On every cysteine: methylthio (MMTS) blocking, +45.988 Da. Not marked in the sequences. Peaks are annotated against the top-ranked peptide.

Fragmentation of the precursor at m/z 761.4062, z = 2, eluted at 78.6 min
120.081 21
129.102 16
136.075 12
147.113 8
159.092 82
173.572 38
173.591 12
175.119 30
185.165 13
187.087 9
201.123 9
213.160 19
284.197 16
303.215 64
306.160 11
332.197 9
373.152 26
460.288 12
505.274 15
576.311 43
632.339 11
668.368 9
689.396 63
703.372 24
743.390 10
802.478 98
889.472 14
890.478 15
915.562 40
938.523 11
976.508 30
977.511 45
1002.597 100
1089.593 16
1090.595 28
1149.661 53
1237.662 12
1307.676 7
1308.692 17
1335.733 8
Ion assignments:
y1 +R: 175.119
y2 +K: 303.215
y4 +SD: 505.274
y5 +A: 576.311
y6 +L: 689.396
y7 +L: 802.478
y8 +I: 915.562
y9 +S: 1002.597
y10 +F: 1149.661
y11 +W: 1335.733
y11²⁺: 668.368
b3 +GEW: 373.152
int(SI): 201.123
imm F: 120.081
imm W: 159.092
Sequence: GEWFSILLASDKR (firm)
Cleavages seen: 10 of 12 | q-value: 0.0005 | From protein: Major urinary protein 4 (Mup4, P11590) | Protein positions: 33-45 | Taxon: Mus musculus | Measured neutral mass: 1520.798 Da | Specificity: one end was not made by the enzyme

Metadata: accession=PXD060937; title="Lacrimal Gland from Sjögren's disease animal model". Organism of origin: Mus musculus. The study compares the lacrimal gland proteome of a mouse model of Sjögren's disease and aqueous-deficient dry eye with wild-type control mice. Lacrimal glands from 38-week-old male NOD-derived NOR/LtJ mice and age- and sex-matched BALB/c controls were analysed by label-free quantitative proteomics. Protein cleavage by trypsin. MS/MS on Orbitrap Fusion ETD, fragmentation by HCD.